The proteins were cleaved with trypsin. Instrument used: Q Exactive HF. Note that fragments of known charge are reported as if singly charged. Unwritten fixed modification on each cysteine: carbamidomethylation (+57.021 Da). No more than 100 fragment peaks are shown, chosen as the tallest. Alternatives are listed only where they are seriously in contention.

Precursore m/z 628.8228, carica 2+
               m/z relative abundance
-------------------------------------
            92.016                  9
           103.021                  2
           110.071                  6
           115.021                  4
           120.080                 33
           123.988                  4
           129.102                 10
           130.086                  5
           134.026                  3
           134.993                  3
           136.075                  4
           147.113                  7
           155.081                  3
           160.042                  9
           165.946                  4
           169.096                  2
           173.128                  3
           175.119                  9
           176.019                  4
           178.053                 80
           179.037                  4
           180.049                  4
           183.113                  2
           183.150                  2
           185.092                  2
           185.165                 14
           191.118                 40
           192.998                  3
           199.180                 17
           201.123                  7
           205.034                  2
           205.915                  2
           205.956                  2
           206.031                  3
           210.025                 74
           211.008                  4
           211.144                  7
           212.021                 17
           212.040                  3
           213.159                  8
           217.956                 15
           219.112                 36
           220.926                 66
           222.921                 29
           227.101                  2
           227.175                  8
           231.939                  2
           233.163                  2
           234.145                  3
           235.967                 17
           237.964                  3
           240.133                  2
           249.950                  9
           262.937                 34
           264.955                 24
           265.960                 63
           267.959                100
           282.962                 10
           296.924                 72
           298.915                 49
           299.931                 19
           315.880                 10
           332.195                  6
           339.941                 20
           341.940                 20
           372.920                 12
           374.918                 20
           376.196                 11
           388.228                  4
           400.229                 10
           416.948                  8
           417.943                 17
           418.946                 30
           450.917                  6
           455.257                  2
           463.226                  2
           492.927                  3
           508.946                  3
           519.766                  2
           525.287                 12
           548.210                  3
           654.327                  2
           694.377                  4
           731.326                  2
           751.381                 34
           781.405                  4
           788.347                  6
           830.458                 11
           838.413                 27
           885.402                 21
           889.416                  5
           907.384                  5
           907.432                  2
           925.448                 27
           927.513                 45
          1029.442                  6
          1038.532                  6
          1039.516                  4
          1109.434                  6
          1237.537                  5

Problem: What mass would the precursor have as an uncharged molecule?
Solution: The expression (m/z − 1.00728) × 2 evaluates to 1255.631 Da.

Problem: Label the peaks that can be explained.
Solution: y1 (175.119) | y3 (388.228) | y4 (525.287) | y5 (654.327) | y6 (751.381) | y6 2+ (376.196) | y7 (838.413) | y8 (925.448) | y8 2+ (463.226) | y9 (1038.532) | y9 2+ (519.766) | b2 (219.112) | b3 (332.195) | y8-H2O (907.432) | a2 (191.118) | imm. H (110.071) | imm. F (120.080)

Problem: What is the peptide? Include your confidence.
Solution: AFLSSPEHVNR - confident, 99%

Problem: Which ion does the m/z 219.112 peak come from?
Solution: You are looking at b2 at m/z 219.112, which corresponds to the first 2 residues (AF), charge 1+.

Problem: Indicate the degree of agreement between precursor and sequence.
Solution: The theoretical value, m/z 628.8227, yields a relative error of +0.1 ppm.